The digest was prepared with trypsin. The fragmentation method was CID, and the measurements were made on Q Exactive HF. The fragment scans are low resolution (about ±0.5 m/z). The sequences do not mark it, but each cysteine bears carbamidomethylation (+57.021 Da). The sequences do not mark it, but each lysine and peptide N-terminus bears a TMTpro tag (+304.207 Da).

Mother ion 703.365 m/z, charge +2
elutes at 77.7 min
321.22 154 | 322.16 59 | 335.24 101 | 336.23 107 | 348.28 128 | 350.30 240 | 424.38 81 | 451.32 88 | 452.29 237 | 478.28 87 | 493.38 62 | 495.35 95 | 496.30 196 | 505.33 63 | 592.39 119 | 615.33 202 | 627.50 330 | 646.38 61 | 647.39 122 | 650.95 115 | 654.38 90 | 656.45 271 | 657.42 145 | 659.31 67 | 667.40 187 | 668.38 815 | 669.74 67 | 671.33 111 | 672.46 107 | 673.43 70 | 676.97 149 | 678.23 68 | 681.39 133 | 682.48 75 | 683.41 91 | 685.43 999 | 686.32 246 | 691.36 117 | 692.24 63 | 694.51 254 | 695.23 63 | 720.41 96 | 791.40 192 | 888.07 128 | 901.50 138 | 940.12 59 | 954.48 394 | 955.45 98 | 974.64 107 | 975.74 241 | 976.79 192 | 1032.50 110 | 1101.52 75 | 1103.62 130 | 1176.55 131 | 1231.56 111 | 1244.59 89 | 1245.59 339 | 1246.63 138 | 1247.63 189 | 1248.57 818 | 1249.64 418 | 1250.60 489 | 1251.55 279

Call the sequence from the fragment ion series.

The precursor sits at m/z 703.365 with charge 2+, so the neutral mass is 1404.715 Da.

Reading from the C-terminal end, the y series starts at water plus a proton (19.018):
y 505.33: +486.31 = a gap of unknown composition
y 720.41: +215.08 = possibly N + T, or Q + S
y 791.40: +70.99 = A
y 954.48: +163.08 = Y
Step from the final y ion to the whole peptide (MH+): 451.24 = F with the terminal +304.21

b series, N-terminal end first, starting from the mass of a proton (1.007):
b1 452.29: +451.28 = F with the terminal +304.21
b2 615.33: +163.04 = Y
b 901.50: +286.17 = a gap of unknown composition
b 1032.50: +131.00 = M
b 1103.62: +71.12 = A
b 1231.56: +127.94 = Q
From the last b ion to the whole peptide (MH+ - H2O): 156.15 = R

That gives FYA[gap 215.08]MAQR; these steps do not settle the rest.

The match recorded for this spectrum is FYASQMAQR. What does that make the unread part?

215.08: SQ, 215.091 by calculation
The whole peptide comes to 1404.714 Da, against 1404.715 measured.

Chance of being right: 0.99
Peaks accounted for: 668.38 b3-H2O, 954.48 y8, 694.51 prec-H2O(2+), 452.29 b1, 615.33 b2, 791.40 y7, 901.50 b5, 1103.62 b7, 1231.56 b8, 1032.50 b6, 955.45 y8+i, 720.41 y6, 424.38 a1, 505.33 y4